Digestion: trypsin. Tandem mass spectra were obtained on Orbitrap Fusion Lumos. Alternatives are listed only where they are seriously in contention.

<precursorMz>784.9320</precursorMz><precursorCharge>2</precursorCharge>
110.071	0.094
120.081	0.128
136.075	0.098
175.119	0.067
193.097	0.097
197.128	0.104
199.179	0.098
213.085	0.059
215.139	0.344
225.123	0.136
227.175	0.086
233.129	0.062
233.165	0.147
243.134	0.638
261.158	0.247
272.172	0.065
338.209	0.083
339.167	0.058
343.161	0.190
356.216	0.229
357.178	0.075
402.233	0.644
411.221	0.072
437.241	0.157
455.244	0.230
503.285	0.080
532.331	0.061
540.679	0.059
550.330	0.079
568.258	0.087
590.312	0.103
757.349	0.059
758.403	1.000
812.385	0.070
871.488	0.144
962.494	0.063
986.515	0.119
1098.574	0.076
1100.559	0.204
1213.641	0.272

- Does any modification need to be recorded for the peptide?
  Modifications to report: none.

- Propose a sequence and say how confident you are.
  ELILNDLPASTPASK (secure)

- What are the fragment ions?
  {"402.23": "y4", "503.29": "y5", "590.31": "y6", "758.40": "y8", "871.49": "y9", "986.52": "y10", "1100.56": "y11", "1213.64": "y12", "243.13": "b2", "356.22": "b3", "225.12": "b2-H2O", "338.21": "b3-H2O", "215.14": "a2", "199.18": "int LI-CO", "227.18": "int LI", "343.16": "int LND", "357.18": "int PAST"}

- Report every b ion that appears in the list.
  b2 and b3.

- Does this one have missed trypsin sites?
  No site was missed.

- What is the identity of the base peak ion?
  Identity of m/z 758.403: y8 - the last 8 residues (PASTPASK), charge 1+.

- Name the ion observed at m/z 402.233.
  Peak at m/z 402.233, assigned y4: the last 4 residues (PASK), charge 1+.